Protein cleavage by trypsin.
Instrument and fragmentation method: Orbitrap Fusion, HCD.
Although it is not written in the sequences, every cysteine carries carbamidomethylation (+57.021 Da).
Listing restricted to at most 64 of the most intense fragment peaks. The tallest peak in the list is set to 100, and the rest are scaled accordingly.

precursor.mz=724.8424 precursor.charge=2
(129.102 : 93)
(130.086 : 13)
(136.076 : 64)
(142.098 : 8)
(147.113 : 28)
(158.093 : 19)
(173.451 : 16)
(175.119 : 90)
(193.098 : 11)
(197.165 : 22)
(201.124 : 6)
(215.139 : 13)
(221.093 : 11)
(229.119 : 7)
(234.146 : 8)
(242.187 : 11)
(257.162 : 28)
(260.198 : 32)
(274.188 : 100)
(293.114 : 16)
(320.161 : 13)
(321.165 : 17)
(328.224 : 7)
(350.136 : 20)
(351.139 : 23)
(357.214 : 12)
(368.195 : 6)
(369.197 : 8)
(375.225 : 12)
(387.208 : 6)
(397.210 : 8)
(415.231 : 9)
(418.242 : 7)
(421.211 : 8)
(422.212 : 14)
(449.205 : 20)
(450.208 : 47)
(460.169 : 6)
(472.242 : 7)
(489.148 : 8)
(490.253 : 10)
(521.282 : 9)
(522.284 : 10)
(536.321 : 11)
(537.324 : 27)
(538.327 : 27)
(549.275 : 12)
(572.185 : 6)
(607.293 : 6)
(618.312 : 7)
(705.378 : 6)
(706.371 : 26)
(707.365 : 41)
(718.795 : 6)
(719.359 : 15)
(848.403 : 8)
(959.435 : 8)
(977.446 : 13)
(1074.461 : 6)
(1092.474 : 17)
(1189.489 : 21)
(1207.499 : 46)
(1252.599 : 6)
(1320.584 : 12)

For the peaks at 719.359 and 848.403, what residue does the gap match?
That is a gap of 129.044, so it matches glutamate (E) (residue mass 129.043).

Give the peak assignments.
147.11 is y1, 260.20 is y2, 375.23 is y3, 490.25 is y4, 618.31 is y5, 719.36 is y6, 848.40 is y7, 977.45 is y8, 1092.47 is y9, 1207.50 is y10, 1320.58 is y11, 242.19 is b2, 357.21 is b3, 472.24 is b4, 959.44 is b8, 1074.46 is b9, 1189.49 is b10, 129.10 is y1-H2O, 130.09 is y1-NH3, 460.17 is int(TQDD), 489.15 is int(N[Deamidated]DEE)

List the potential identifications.
1. KIN[Deamidated]DEETQDDLK: 99%

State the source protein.
ParB/Sulfiredoxin domain-containing protein (HMPREF0397_1791, D5RF06), residues 249 to 260.

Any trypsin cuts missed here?
Yes; the enzyme missed 1, after K1.